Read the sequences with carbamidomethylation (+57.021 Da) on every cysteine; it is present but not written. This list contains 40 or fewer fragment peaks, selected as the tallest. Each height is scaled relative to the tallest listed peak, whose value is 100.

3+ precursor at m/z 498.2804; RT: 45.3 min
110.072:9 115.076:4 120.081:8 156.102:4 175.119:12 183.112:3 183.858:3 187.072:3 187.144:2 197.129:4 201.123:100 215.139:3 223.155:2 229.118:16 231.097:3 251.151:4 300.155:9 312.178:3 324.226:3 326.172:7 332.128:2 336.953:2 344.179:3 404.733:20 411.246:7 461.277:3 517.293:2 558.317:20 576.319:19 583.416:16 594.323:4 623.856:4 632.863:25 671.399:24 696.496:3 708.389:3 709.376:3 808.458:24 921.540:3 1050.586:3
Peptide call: DILTEIHLFVHR [99%]
Modified residues: none | Chemical formula: C69H109N19O18 | Calculated mass: 1491.8198 Da | Intensity explained: 84% | Bonds covered: 10 of 11 | Source protein: Replication factor C subunit 5 (RFC5, P40937) | Protein's organism: Homo sapiens
Assignments: immonium H 110.072; immonium F 120.081; y1+ 175.119; int. LT-CO 187.144; int. LT-H2O 197.129; a2+ 201.123; int. LT 215.139; int. IH-CO 223.155; b2+ 229.118; int. TE 231.097; int. IH 251.151; y2+ 312.178; int. LTE-H2O 326.172; int. LTE 344.179; y6++ 404.733; y3+ 411.246; y7++ 461.277; y4+ 558.317; y9++ 576.319; y10-H2O++ 623.856; y10++ 632.863; y5+ 671.399; y6+ 808.458; y7+ 921.540; y8+ 1050.586

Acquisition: This sample is of Homo sapiens origin. Experimental condition: run type: fraction series; strain: Hep3B; material: cells; health: hepatocellular carcinoma; method: Q Exactive, data-dependent LC-MS/MS; fraction: fraction 15. MS2 fragmentation method: HCD.